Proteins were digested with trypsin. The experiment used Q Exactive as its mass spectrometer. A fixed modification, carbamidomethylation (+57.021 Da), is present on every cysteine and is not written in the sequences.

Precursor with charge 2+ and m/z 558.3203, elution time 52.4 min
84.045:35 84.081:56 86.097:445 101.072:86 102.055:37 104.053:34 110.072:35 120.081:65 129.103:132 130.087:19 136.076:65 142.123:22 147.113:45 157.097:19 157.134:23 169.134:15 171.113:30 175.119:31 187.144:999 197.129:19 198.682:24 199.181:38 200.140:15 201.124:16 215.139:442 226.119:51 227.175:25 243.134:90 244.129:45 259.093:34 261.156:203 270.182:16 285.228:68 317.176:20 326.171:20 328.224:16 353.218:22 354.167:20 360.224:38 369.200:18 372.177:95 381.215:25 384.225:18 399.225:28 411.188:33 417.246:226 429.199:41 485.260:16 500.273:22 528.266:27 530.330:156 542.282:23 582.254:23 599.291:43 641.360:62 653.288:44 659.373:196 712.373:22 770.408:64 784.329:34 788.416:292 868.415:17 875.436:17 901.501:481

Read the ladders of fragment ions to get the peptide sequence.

Neutral precursor mass: 1114.626 Da, from m/z 558.3203 at charge 2+.

y series, reading in from the C-terminus, initial value water plus a proton (19.018):
y1 147.113: +128.095 = K
y2 261.156: +114.043 = N
y3 360.224: +99.068 = V
y4 417.246: +57.022 = G
y5 530.330: +113.084 = L/I
y6 659.373: +129.043 = E
y7 788.416: +129.043 = E
y8 901.501: +113.085 = L/I
Gap from the last y ion to MH+: 214.13 = possibly L/I + T (order not shown)

b series, N-terminal end first, starting from the mass of a proton (1.007):
b2 215.139: +214.132 = possibly L/I + T (order not shown)
b3 328.224: +113.085 = L/I

Putting the steps together: (214.132 Da)LEELGVNK. This is not a full sequence. Mass does not tell L from I, so L stands for either.

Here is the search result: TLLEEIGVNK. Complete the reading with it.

- TL: calculated 214.132, observed 214.132
Calculated mass 1114.623 Da; observed 1114.626 Da.

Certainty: firm, 99%
Annotated peaks:
ion	m/z
a2	187.144
y8	901.501
immonium L/I	86.097
b2	215.139
y7	788.416
y4	417.246
y2	261.156
y6	659.373
y5	530.330
y1-H2O	129.103
internal LEE	372.177
internal LE	243.134
y7-H2O	770.408
y6-H2O	641.360
immonium K-NH3	84.081
y1	147.113
y2-NH3	244.129
internal EEIG	429.199
y3	360.224
internal LL-CO	199.181
immonium E	102.055
immonium E-H2O	84.045
internal EE	259.093
internal IG	171.113
internal EIGV	399.225
internal LL	227.175
internal LEE-H2O	354.167
y1-NH3	130.087
b2-H2O	197.129
internal GV	157.097
internal IGVN	384.225
internal IGV	270.182
internal LLEE	485.260
b3	328.224
Apparently also in the isolation window: APGTELEVYLTEGHR, charge 3, m/z 557.95; its peaks: y1 175.119, b3 226.119, y3 369.200, y5 599.291, y6 712.373, y7 875.436